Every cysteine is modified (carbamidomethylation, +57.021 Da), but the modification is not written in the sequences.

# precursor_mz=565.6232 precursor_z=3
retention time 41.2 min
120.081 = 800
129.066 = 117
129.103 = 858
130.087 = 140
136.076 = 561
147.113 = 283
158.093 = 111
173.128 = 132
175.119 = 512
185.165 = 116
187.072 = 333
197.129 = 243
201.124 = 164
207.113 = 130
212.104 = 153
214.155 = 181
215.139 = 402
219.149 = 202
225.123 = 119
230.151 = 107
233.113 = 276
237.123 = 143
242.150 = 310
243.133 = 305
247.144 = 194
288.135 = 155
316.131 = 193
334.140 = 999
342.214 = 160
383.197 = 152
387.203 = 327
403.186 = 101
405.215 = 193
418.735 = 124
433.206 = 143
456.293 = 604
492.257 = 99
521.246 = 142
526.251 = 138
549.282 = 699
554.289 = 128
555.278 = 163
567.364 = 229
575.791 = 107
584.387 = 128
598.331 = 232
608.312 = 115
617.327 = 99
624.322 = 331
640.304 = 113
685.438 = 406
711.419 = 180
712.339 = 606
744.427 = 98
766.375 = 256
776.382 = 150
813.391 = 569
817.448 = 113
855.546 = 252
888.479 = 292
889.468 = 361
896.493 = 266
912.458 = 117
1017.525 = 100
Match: QLSKDPNVTYGSVMR
Estimated probability: 0.99
Not ruled out: none
Theoretical neutral mass: 1693.8458 Da; Precursor mass error: +1.2 ppm; Share of listed intensity explained: 28%; Bonds covered: 7 of 14; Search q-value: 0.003; Protein: Similar to Solute carrier family 25 (Mitochondrial carrier citrate transporter), member 1 (Esi_0166_0030, D7FMB0); Protein positions: 41-55; Measured neutral mass: 1693.848 Da; Stretches of unproven order: Q1-L2, S3-N7, S12-M14
Peaks accounted for: 136.076: imm Y; 158.093: y1-NH3; 175.119: y1; 214.155: a2; 225.123: b2-NH3; 242.150: b2; 383.197: b7-H2O++; 492.257: y4; 549.282: y5; 554.289: b5-H2O; 555.278: b5-NH3; 712.339: y6; 766.375: b7-NH3; 813.391: y7; 912.458: y8
Likely also present: VLRDNIQGITKPAIR, charge 3, m/z 565.34; its peaks: 456.293: y4; 584.387: y5; 598.331: b5; 685.438: y6; 711.419: b6; 855.546: y8; 896.493: b8

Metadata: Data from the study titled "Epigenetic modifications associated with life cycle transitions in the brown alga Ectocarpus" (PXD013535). The sample was prepared from Ectocarpus siliculosus. Digestion protease: trypsin. The peptide ions were fragmented by HCD; the mass spectrometer was Q Exactive HF-X.